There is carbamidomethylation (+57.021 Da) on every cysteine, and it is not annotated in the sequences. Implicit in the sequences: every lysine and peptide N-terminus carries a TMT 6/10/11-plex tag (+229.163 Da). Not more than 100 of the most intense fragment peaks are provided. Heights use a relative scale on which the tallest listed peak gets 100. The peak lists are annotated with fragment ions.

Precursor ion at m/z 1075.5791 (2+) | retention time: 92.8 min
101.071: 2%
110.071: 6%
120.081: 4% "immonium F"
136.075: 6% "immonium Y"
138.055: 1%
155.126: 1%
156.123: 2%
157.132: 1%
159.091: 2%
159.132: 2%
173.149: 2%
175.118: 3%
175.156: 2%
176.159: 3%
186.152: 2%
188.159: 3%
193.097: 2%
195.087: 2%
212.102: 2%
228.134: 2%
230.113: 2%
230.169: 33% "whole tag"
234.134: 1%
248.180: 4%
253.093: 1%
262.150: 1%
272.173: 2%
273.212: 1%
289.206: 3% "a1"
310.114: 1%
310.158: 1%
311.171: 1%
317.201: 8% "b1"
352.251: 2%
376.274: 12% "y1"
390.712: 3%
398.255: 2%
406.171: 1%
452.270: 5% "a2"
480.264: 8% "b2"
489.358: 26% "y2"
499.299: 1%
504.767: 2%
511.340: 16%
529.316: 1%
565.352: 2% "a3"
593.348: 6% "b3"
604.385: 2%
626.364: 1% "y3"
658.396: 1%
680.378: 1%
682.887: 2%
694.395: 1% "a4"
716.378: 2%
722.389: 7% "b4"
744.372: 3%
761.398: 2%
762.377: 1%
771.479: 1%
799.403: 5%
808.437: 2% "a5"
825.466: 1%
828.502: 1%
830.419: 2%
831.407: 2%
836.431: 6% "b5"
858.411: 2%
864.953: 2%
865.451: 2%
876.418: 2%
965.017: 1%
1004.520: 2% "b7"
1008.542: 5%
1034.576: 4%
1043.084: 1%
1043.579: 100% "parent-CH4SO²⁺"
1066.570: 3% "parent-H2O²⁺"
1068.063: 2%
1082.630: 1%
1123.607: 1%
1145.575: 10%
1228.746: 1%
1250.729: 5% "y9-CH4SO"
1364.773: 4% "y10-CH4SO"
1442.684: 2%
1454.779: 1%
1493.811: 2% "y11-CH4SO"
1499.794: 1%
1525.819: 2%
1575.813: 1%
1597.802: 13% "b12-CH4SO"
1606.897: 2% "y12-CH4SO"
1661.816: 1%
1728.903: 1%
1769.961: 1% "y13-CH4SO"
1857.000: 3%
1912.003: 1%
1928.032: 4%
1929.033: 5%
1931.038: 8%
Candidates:
#1 SYLENPAFM(+15.99)LLDLK plus a sodium ion in place of a proton (+21.982 Da), site not determined	fairly high
Protein's organism: Mus musculus

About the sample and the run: Taxon: Mus musculus. Experimental condition: material: CD4+ T cell blasts; extract: streptavidin affinity purification; mixed: p110δ-AviTag vs control pull-down, unstimulated vs TCR-stimulated. The peptides come from proteins digested with trypsin. Instrument and fragmentation method: Q Exactive Plus, HCD.